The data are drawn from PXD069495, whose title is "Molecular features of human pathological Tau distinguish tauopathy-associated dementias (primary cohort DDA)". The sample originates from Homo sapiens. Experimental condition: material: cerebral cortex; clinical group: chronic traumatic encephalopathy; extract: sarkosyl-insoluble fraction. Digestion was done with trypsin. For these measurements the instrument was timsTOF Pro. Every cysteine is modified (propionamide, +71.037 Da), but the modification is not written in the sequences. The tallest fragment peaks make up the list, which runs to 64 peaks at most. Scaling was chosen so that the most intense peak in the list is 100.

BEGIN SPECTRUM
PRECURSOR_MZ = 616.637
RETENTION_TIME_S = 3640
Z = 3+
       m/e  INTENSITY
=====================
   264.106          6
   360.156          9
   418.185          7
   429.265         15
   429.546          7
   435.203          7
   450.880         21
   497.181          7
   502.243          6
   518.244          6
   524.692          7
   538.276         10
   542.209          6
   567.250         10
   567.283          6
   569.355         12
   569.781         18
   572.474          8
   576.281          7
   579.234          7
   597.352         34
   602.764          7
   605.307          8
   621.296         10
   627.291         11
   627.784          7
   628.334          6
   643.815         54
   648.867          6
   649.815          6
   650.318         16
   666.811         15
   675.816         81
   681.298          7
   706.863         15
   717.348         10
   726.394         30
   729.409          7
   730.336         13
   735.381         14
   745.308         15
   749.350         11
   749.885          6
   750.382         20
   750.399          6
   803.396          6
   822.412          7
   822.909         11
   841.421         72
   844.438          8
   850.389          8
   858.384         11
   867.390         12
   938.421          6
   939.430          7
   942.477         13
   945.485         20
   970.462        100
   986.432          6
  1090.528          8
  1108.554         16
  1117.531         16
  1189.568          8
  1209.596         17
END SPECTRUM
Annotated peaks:
y6: 729.409
y7: 844.438
y8: 945.485
y9: 1108.554
y10: 1209.596
y10^2: 605.307
y12^2: 735.381
y13^2: 822.412
y9-H2O: 1090.528
b5-H2O: 621.296
b8-H2O: 986.432
y13^2 iso1: 822.909
Interpretation: GFCFITYTDEEPVKK 0.90
Molecular formula: C85H126N18O26S
Intensity explained: 14%
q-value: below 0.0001
Organism: Homo sapiens
Order taken from the database: G1-F2, F4-I5, E10-K15